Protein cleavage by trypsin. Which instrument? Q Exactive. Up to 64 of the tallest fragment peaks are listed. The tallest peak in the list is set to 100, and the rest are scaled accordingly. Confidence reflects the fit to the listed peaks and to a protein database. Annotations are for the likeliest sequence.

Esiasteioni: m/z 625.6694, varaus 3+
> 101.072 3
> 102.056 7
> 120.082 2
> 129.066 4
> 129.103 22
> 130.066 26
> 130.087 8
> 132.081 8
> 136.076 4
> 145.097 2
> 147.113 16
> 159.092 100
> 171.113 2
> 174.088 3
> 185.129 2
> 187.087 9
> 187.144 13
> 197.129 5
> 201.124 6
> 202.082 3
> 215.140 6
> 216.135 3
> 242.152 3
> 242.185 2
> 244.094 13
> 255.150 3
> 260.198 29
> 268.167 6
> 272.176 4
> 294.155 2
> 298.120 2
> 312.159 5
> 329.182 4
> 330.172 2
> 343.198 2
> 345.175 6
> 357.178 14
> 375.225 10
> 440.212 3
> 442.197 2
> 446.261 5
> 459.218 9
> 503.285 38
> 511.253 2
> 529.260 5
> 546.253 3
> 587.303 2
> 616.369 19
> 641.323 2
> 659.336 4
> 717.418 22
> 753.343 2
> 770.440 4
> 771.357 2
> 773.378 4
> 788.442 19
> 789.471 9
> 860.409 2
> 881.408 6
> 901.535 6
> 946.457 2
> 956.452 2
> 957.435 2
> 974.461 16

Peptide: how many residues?
The peptide is 17 residues long.

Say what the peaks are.
147.113 [y(1) +K]; 260.198 [y(2) +L]; 375.225 [y(3) +D]; 446.261 [y(4) +A]; 503.285 [y(5) +G]; 616.369 [y(6) +I]; 717.418 [y(7) +T]; 901.535 [y(9) +LA]; 202.082 [b(2) +NS]; 459.218 [b(4) +KE]; 546.253 [b(5) +S]; 659.336 [b(6) +L]; 974.461 [b(8) +EW]; 129.103 [y(1)-H2O]; 130.087 [y(1)-NH3]; 242.185 [y(2)-H2O]; 770.440 [y(8)-H2O]; 442.197 [b(4)-NH3]; 641.323 [b(6)-H2O]; 771.357 [b(7)-NH3]; 956.452 [b(8)-H2O]; 957.435 [b(8)-NH3]; 174.088 [a(2)]; 101.072 [int GA-CO]; 129.066 [int GA]; 171.113 [int IG]; 185.129 [int LA]; 187.144 [int TI-CO]; 197.129 [int TI-H2O]; 201.124 [int SL]; 215.140 [int TI]; 216.135 [int SK]; 242.152 [int IGA]; 244.094 [int GAD]; 343.198 [int ATIG]; 345.175 [int SKE]; 357.178 [int IGAD]; 102.056 [imm. E]; 159.092 [imm. W]

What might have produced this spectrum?
NSKESLEWLATIGADLK
Estimated confidence: confident